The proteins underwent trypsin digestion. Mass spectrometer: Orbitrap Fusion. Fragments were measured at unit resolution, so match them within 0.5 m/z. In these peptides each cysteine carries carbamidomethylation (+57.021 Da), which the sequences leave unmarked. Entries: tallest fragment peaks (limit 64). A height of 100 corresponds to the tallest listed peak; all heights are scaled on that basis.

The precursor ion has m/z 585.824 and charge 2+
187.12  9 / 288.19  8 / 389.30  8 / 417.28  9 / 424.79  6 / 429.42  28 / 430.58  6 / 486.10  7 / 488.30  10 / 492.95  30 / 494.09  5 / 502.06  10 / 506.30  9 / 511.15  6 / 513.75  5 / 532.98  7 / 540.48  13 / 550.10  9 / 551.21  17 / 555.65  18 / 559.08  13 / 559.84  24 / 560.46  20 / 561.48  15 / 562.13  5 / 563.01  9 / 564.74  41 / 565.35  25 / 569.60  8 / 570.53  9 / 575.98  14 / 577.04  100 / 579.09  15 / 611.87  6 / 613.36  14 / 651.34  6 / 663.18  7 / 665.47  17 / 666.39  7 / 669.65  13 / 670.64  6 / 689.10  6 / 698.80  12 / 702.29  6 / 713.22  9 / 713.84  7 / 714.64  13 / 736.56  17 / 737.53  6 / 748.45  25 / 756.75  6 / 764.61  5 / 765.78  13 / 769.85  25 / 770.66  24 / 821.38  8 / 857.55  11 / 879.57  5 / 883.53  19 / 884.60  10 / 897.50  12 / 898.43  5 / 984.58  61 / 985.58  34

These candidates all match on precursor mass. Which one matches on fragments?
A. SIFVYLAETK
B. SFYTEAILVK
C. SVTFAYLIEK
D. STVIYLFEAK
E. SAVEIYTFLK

C

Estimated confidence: confident
Annotation:
187.12,b2
288.19,b3
389.30,y3
417.28,b4-H2O
488.30,b5-H2O
492.95,y8 2+
506.30,b5
577.04,p-H2O 2+
651.34,b6-H2O
665.47,y5
666.39,y5 isotope
736.56,y6
737.53,y6 isotope
764.61,b7-H2O
883.53,y7
884.60,y7 isotope
984.58,y8
985.58,y8 isotope